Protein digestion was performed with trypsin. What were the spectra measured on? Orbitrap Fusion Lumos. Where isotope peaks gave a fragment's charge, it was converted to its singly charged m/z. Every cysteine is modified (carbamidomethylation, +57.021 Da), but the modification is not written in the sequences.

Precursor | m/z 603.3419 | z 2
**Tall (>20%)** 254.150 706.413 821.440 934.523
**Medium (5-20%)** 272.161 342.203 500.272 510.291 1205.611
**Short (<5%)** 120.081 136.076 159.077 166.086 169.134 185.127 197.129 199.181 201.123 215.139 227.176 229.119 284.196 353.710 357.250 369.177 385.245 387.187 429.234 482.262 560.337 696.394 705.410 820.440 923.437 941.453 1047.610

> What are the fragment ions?
* 706.413 = y6
* 821.440 = y7
* 254.150 = b3-H2O
* 934.523 = y8
* 510.291 = y4
* 272.161 = b3
* 342.203 = LLD internal
* 500.272 = b5
* 385.245 = b4
* 353.710 = y6 2+
* 357.250 = a4
* 284.196 = y2
* 227.176 = LL internal
* 199.181 = LL-CO internal
* 201.123 = SL internal
* 185.127 = y1
* 159.077 = b2
* 482.262 = b5-H2O
* 1047.610 = y9
* 429.234 = SLLD internal
* 696.394 = b7
* 169.134 = PV-CO internal
* 197.129 = PV internal
* 229.119 = LD internal

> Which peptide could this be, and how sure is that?
* ASLLDPVPEVR(+10) [confident]

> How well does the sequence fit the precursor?
Computed m/z 603.3418, giving +0.1 ppm error.

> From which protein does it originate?
Stalled ribosome sensor GCN1 (GCN1, Q92616), residues 1664 to 1674.

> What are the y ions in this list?
y1, y2, y4, y6, y7, y8 and y9.

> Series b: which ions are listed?
b2, b3, b4, b5 and b7.